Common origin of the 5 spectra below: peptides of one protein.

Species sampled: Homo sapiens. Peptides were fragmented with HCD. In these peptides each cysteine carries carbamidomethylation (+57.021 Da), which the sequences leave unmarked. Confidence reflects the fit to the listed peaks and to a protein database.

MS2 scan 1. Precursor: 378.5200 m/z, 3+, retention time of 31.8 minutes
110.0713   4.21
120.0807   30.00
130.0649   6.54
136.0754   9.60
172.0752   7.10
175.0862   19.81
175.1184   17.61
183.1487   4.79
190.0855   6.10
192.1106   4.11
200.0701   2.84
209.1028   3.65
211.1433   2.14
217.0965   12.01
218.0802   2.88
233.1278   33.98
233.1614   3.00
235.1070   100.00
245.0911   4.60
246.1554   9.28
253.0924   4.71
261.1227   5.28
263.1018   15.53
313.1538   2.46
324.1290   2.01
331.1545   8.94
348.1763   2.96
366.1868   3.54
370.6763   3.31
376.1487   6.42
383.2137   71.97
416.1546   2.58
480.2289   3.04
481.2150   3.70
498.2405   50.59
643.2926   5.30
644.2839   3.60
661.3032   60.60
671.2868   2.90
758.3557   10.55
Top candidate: DFLPYDHAR
Reliability: 0.90
Peak annotations:
y1: 175.1184
y2: 246.1554
y3: 383.2137
y3^2+: 192.1106
y4: 498.2405
y5: 661.3032
y5^2+: 331.1545
y6: 758.3557
b2: 263.1018
y3-17: 366.1868
y4-18: 480.2289
y4-17: 481.2150
y5-18: 643.2926
y6-18^2+: 370.6763
b2-18: 245.0911
a2: 235.1070
int(LP-28): 183.1487
int(HA): 209.1028
int(LP): 211.1433
int(PY-28): 233.1278
int(DH): 253.0924
int(PY): 261.1227
int(DHA): 324.1290
int(PYD): 376.1487
int(YDH): 416.1546
immonium H: 110.0713
immonium F: 120.0807
immonium Y: 136.0754

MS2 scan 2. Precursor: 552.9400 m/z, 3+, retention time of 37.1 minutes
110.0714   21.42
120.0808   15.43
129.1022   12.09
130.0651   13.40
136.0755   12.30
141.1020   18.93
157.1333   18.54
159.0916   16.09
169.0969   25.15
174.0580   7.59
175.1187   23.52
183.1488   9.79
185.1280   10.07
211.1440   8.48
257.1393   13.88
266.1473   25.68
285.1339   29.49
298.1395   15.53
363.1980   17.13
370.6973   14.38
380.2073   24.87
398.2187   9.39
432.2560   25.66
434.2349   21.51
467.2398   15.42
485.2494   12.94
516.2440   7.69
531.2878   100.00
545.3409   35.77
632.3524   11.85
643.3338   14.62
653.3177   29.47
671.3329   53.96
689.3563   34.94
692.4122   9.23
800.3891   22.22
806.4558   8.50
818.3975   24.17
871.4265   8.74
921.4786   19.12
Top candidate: HFLSWPAEGTPASTR
Reliability: 0.99
Peak annotations:
y1: 175.1187
y3: 363.1980
y4: 434.2349
y5: 531.2878
y5^2+: 266.1473
y7: 689.3563
y8: 818.3975
b2: 285.1339
b3: 398.2187
b4: 485.2494
b5: 671.3329
y8-18: 800.3891
y9-18: 871.4265
b3-18: 380.2073
b4-18: 467.2398
b5-18: 653.3177
a2: 257.1393
a5: 643.3338
int(PA-28): 141.1020
int(PA): 169.0969
int(PAE): 298.1395
immonium H: 110.0714
immonium F: 120.0808
immonium W: 159.0916

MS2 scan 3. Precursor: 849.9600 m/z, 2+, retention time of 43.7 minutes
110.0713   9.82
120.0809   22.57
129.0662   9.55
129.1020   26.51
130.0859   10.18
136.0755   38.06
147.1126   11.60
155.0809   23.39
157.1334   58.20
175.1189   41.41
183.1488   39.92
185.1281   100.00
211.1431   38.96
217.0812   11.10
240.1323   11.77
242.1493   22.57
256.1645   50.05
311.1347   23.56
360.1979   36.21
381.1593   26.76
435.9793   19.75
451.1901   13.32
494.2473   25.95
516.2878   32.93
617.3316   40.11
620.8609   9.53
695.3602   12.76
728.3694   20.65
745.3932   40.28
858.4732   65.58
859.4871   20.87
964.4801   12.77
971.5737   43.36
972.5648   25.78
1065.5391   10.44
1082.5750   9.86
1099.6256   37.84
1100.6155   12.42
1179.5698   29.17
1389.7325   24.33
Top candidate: EAQTGLQILQTGVGQR
Reliability: 0.99
Peak annotations:
y1: 175.1189
y3: 360.1979
y5: 516.2878
y6: 617.3316
y7: 745.3932
y8: 858.4732
y9: 971.5737
y10: 1099.6256
b7: 728.3694
b10: 1082.5750
b3-18: 311.1347
b10-17: 1065.5391

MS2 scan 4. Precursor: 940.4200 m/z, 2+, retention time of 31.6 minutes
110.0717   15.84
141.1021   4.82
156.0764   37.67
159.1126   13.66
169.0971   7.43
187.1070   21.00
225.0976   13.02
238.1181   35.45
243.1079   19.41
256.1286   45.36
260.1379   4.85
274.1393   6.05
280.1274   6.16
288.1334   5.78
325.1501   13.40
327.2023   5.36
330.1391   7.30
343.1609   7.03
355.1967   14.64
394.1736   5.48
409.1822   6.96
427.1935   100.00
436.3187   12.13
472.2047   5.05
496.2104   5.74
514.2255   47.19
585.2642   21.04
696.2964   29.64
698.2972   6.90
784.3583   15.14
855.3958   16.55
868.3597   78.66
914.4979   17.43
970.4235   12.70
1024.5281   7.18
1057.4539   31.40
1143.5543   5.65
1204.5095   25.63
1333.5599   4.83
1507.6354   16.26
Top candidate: VSSVSSQ[Deamidated]FSDAAQASPSSH
Reliability: 0.98
Peak annotations:
y1: 156.0764
y2: 243.1079
y3: 330.1391
y4: 427.1935
y5: 514.2255
y6: 585.2642
y8: 784.3583
y9: 855.3958
y10: 970.4235
y11: 1057.4539
y12: 1204.5095
y13: 1333.5599
y15: 1507.6354
b2: 187.1070
b3: 274.1393
y2-18: 225.0976
y4-18: 409.1822
y5-18: 496.2104
y7-17: 696.2964
b2-18: 169.0971
b3-18: 256.1286
b4-18: 355.1967
a2: 159.1126
int(ASPS): 343.1609
immonium H: 110.0717

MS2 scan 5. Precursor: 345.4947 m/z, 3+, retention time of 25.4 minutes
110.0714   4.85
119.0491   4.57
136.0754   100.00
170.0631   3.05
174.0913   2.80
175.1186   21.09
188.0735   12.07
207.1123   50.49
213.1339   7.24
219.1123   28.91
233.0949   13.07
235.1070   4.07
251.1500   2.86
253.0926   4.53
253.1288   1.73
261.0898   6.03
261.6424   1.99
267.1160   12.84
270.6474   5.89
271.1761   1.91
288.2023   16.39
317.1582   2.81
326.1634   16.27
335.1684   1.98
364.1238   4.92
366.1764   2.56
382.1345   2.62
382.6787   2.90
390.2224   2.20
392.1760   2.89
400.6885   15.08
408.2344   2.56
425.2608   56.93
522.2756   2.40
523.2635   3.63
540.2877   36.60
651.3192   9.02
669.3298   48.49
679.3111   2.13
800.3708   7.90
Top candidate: AYMEDHLR
Reliability: 0.99
Peak annotations:
y1: 175.1186
y2: 288.2023
y3: 425.2608
y3^2+: 213.1339
y4: 540.2877
y4^2+: 270.6474
y5: 669.3298
y5^2+: 335.1684
y6: 800.3708
y6^2+: 400.6885
b2: 235.1070
y2-17: 271.1761
y3-17: 408.2344
y4-18: 522.2756
y4-17: 523.2635
y4-18^2+: 261.6424
y5-18: 651.3192
y5-18^2+: 326.1634
y6-17^2+: 392.1760
a2: 207.1123
int(ME-28): 233.0949
int(HL): 251.1500
int(DH): 253.0926
int(ME): 261.0898
int(EDH-18): 364.1238
int(DHL): 366.1764
int(EDH): 382.1345
immonium H: 110.0714
immonium Y: 136.0754

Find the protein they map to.
Receptor-type tyrosine-protein phosphatase-like N (PTPRN, Q16849).

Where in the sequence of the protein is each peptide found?
EAQTGLQILQTGVGQR (542-557), VSSVSSQFSDAAQASPSSH (654-672), AYMEDHLR (697-704), DFLPYDHAR (742-750), HFLSWPAEGTPASTR (871-885).

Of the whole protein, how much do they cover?
They cover 67 of 979 residues (7%).